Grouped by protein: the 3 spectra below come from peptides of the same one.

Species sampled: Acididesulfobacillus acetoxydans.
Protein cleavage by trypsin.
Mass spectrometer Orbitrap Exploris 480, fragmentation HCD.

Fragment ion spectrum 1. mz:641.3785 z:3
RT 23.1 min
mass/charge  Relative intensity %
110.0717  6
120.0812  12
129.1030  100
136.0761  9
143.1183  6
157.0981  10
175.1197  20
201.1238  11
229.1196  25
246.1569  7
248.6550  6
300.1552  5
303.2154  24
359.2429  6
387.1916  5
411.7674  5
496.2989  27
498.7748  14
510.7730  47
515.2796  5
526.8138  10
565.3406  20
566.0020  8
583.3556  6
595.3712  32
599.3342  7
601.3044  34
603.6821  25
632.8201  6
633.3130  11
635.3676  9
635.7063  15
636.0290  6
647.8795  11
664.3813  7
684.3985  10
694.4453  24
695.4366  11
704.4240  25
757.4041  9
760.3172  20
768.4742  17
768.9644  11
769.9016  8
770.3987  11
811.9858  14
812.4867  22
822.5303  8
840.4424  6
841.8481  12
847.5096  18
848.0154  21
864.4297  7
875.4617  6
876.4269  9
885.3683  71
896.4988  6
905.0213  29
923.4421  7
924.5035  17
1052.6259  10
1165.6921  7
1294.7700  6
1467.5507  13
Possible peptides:
1) IDASKLELTEKVVHIAR 0.99
Fragment assignments: 110.0717 H immonium; 175.1197 y1+; 201.1238 a2+; 229.1196 b2+; 246.1569 y2+; 248.6550 y4++; 300.1552 b3+; 359.2429 y3+; 387.1916 b4+; 411.7674 y7++; 496.2989 y4+; 515.2796 b5+; 526.8138 y9++; 565.3406 y15+++; 583.3556 y10++; 595.3712 y5+; 603.6821 y16+++; 635.3676 parent-H2O+++; 635.7063 parent-NH3+++; 647.8795 y11++; 664.3813 b12++; 694.4453 y6+; 704.4240 y12++; 757.4041 b7+; 768.4742 y13++; 811.9858 y14++; 812.4867 y14++ isotope; 822.5303 y7+; 847.5096 y15++; 848.0154 y15++ isotope; 896.4988 y16-NH3++; 905.0213 y16++; 1052.6259 y9+; 1165.6921 y10+; 1294.7700 y11+

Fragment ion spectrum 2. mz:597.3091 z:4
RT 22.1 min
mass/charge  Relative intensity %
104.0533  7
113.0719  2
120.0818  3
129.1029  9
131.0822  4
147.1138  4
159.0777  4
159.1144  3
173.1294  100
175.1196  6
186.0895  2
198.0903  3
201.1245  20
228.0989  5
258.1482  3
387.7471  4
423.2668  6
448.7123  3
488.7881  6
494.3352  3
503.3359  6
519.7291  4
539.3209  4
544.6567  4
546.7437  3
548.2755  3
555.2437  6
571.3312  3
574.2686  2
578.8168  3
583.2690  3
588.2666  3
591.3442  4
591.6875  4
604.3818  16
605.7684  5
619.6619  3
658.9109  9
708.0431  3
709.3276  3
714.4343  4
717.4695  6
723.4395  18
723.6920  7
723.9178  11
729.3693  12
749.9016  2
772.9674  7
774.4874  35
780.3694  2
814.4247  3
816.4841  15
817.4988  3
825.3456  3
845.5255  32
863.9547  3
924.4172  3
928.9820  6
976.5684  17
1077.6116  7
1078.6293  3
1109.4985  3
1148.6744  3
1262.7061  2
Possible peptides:
1) SLGSANPHNM[+15.9949]VNATMAGLTSLKR 0.98
Fragment assignments: 104.0533 M immonium; 131.0822 int SA-CO; 159.0777 int SA; 173.1294 a2+; 175.1196 y1+; 186.0895 int AN; 201.1245 b2+; 258.1482 b3+; 387.7471 y7++; 423.2668 y8++; 488.7881 y9++; 503.3359 y4+; 604.3818 y5+; 619.6619 y17+++; 717.4695 y6+; 729.3693 y21+++; 774.4874 y7+; 845.5255 y8+; 928.9820 y17++; 976.5684 y9+; 1077.6116 y10+; 1262.7061 y12+

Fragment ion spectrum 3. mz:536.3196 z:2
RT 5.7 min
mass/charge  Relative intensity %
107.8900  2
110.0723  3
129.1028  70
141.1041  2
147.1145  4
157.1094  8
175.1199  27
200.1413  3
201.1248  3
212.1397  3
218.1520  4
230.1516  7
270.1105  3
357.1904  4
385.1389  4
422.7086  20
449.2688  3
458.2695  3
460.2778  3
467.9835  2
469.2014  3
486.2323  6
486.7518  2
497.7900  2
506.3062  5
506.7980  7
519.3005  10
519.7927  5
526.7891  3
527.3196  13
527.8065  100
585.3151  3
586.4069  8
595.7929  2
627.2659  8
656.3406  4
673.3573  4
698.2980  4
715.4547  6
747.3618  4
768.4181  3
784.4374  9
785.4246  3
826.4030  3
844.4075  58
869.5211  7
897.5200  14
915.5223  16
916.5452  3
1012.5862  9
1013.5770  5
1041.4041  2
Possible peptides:
1) RAEEVAKLR 0.99
Fragment assignments: 157.1094 y1-H2O+; 175.1199 y1+; 200.1413 int AK; 357.1904 b3+; 449.2688 b8++; 458.2695 y8++; 486.2323 b4+; 527.3196 parent-H2O++; 527.8065 parent-NH3++; 586.4069 y5+; 656.3406 b6+; 715.4547 y6+; 784.4374 b7+; 869.5211 a8+; 897.5200 b8+

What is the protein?
Small ribosomal subunit protein uS5 (rpsE, A0A8S0W1Z3).

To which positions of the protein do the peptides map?
IDASKLELTEKVVHIAR (4-20), SLGSANPHNMVNATMAGLTSLKR (127-149), RAEEVAKLR (149-157).

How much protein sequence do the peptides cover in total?
They cover 29% of the protein, 48 of its 166 residues.